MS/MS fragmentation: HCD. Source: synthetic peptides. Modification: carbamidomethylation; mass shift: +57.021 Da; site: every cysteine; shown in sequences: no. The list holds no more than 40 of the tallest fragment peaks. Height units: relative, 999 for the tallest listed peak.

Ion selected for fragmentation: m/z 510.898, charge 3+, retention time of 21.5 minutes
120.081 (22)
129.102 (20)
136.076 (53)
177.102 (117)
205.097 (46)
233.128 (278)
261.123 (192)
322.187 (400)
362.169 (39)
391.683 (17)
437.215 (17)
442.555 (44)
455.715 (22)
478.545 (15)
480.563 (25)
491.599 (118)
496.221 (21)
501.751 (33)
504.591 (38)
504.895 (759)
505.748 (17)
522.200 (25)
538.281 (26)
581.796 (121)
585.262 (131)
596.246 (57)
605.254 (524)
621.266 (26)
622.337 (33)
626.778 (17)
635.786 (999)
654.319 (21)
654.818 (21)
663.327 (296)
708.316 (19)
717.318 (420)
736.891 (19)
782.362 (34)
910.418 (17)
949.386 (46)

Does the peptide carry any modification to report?
No, nothing to report.

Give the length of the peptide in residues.
12 residues long.

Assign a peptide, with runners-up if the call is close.
1. PYTCVQCGKDFR: 0.99

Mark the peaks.
120.081 immonium F; 136.076 immonium Y; 233.128 a2; 261.123 b2; 322.187 y2; 362.169 b3; 391.683 y6 2+; 437.215 y3; 455.715 y7 2+; 478.545 y11 3+; 504.895 p-H2O 3+; 522.200 b4; 585.262 y9 2+; 596.246 b10-H2O 2+; 605.254 b10 2+; 621.266 b5; 622.337 y5; 626.778 y10-H2O 2+; 635.786 y10 2+; 708.316 y11-H2O 2+; 717.318 y11 2+; 782.362 y6; 910.418 y7